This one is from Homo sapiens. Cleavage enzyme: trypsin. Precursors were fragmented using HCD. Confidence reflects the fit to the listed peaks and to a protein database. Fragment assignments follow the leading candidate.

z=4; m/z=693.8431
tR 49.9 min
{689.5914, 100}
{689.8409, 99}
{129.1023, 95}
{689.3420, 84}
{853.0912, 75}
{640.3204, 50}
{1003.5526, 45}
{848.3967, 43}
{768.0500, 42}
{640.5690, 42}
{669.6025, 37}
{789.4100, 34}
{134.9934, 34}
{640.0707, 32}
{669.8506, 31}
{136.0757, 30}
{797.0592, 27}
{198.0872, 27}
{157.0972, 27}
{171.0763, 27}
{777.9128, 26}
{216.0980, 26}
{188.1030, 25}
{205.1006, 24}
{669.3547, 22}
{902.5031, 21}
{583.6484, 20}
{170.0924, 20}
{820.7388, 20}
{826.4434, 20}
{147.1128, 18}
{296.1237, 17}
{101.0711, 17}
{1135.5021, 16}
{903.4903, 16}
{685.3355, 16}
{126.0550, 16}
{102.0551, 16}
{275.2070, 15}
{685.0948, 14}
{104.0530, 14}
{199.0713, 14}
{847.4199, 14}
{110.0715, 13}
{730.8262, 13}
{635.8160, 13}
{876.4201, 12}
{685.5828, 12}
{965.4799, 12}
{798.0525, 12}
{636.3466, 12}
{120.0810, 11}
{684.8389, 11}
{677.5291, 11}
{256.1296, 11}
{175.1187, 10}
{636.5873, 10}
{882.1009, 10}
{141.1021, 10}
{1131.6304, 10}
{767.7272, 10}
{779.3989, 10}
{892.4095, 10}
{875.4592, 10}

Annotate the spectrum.
101.0711 a1, 102.0551 Imm-E, 129.1023 y1-18, 136.0757 Imm-Y, 147.1128 y1, 188.1030 a2, 198.0872 b2-18, 199.0713 b2-17, 216.0980 b2, 256.1296 internal SPA, 296.1237 b3-17, 640.0707 y21^4+, 640.3204 y21^4+ isotope, 640.5690 y21^4+ 2nd isotope, 689.3420 precursor-18^4+, 689.5914 precursor-17^4+, 689.8409 precursor-17^4+ isotope, 730.8262 b13-18^2+, 768.0500 y18^3+, 777.9128 y12^2+, 789.4100 y6, 797.0592 y19^3+, 820.7388 y20^3+, 853.0912 y21^3+, 882.1009 y22^3+, 1131.6304 y9

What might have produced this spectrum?
  QSPASPERDYSPYYKTIEELRDK (prob. 99%)